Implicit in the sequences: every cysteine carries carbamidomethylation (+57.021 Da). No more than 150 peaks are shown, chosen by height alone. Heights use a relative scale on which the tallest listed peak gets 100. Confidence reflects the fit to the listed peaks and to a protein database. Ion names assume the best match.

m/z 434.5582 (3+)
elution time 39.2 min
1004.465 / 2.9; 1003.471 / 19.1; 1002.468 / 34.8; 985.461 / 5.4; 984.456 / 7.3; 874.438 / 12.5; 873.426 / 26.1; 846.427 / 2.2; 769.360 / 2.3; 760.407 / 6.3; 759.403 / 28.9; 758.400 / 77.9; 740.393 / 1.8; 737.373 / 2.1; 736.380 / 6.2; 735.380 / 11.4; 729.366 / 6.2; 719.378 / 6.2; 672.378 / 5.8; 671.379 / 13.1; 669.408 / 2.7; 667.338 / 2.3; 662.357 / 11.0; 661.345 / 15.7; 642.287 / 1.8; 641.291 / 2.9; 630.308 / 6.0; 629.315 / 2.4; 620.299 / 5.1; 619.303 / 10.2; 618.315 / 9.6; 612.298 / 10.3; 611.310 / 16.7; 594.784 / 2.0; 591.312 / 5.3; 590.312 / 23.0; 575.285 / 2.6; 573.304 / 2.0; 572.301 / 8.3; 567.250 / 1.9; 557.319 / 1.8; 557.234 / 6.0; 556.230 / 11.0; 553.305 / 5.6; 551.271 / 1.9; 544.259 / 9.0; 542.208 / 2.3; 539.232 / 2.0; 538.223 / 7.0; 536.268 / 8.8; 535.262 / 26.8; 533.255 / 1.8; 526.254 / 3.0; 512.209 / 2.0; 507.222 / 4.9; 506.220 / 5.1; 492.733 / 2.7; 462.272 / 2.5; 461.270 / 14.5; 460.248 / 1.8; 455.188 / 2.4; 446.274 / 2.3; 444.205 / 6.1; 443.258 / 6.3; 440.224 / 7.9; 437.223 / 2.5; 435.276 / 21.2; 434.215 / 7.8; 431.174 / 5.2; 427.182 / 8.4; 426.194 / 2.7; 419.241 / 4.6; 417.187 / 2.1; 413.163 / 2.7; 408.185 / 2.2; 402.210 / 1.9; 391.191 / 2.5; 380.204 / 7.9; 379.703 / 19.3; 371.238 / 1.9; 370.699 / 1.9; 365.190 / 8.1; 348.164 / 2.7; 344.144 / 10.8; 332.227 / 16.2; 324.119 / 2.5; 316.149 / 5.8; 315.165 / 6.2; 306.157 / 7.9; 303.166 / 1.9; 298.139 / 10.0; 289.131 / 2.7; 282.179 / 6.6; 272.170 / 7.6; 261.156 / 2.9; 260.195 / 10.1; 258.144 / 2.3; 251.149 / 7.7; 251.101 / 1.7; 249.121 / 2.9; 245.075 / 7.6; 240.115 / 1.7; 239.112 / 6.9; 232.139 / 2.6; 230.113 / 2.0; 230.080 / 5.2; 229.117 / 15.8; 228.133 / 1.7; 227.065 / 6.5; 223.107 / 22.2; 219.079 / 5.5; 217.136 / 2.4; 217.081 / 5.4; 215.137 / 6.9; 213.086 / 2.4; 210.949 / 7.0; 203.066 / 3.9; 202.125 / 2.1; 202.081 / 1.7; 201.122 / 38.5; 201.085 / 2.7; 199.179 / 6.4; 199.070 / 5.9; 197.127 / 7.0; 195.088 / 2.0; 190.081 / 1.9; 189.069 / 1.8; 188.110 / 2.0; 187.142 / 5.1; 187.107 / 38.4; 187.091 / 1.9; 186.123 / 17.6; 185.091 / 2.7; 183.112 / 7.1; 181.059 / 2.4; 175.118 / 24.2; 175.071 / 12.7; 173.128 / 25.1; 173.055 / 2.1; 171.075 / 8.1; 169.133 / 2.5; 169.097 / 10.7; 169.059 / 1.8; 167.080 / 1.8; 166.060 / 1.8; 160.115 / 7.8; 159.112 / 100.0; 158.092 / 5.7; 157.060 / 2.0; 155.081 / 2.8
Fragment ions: no assignments
Call: no peptide assigned
Neutral mass: 1300.653 Da

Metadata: The protein sample was treated with trypsin for digestion. The spectra were recorded on Q Exactive.